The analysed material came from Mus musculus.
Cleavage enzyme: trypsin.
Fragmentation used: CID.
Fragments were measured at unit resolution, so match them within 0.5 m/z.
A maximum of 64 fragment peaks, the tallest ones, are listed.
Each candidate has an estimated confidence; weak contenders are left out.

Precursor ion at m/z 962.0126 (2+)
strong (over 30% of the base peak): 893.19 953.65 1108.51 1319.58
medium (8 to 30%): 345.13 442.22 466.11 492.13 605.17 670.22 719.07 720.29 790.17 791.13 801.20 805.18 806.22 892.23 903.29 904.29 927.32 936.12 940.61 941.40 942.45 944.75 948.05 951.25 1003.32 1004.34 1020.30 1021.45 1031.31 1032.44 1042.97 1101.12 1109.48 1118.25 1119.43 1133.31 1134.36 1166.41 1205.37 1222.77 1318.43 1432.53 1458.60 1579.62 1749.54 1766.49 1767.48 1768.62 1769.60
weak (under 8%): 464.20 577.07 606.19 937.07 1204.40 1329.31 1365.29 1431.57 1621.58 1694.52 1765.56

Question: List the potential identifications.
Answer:
#1 (tmt)-DFLNALQSPIEYQR	99%

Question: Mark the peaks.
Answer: b1 at 345.13, a2 at 464.20, y3 at 466.11, b2 at 492.13, b3 at 605.17, b3 isotope at 606.19, b4 at 719.07, b5 at 790.17, y6 at 805.18, y7 at 892.23, b6 at 903.29, prec-NH3++ at 953.65, y8-NH3 or a7 at 1003.32, y8 at 1020.30, b7 at 1031.31, b8 at 1118.25, y9 at 1133.31, y10 at 1204.40, y11 at 1318.43, y12 at 1431.57

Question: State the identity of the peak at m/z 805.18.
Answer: m/z 805.18 corresponds to y6, i.e. the last 6 residues (PIEYQR), charge 1+.